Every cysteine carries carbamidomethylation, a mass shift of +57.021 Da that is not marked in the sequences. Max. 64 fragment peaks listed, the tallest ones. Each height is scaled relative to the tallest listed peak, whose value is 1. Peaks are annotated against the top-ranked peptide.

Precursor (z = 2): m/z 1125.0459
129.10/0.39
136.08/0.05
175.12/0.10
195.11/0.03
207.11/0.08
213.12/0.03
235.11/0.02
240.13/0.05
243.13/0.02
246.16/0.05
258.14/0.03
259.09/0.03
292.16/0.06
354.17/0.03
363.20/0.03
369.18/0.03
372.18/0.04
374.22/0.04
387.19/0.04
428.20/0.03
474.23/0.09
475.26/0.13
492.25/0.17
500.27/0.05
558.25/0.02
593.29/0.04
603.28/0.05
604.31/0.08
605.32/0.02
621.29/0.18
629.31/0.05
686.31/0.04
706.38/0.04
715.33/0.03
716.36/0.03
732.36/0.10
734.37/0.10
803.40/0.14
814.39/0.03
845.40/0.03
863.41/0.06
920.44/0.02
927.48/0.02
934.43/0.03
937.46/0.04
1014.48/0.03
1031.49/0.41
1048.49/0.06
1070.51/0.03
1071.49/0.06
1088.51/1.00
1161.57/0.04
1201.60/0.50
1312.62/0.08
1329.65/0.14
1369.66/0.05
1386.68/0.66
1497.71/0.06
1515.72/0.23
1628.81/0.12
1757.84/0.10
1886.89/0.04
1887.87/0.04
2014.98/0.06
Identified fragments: 175.12 (y1), 246.16 (y2), 374.22 (y3), 475.26 (y4), 604.31 (y5), 732.36 (y6), 803.40 (y7), 934.43 (y8), 1031.49 (y9), 1088.51 (y10), 1201.60 (y11), 1329.65 (y12), 1386.68 (y13), 1515.72 (y14), 1628.81 (y15), 1757.84 (y16), 1886.89 (y17), 2014.98 (y18), 235.11 (b2), 363.20 (b3), 492.25 (b4), 621.29 (b5), 734.37 (b6), 863.41 (b7), 920.44 (b8), 1048.49 (b9), 1161.57 (b10), 715.33 (y6-17), 1014.48 (y9-17), 1070.51 (y10-18), 1071.49 (y10-17), 1312.62 (y12-17), 1369.66 (y13-17), 1497.71 (y14-18), 474.23 (b4-18), 603.28 (b5-18), 716.36 (b6-18), 845.40 (b7-18), 814.39 (b15-18^2), 207.11 (a2), 593.29 (a5), 706.38 (a6), 240.13 (int KE-18), 243.13 (int EL), 258.14 (int KE), 259.09 (int EE), 292.16 (int YK), 354.17 (int EEL-18), 369.18 (int KEE-18), 372.18 (int EEL), 387.19 (int KEE), 500.27 (int KEEL), 136.08 (imm. Y)
Proposed peptide: AYKEELEGQLGPMAQETQAR
Match confidence: confident
Elemental formula: C95H153N27O34S | Theoretical neutral mass: 2248.0794 Da | Share of listed intensity explained: 89% | Bonds covered: 18 of 19 | Stretches of unproven order: A1-Y2

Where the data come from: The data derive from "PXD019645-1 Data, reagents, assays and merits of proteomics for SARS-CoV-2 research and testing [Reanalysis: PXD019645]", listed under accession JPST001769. The peptides come from proteins digested with trypsin. What were the spectra measured on? Orbitrap Fusion Lumos.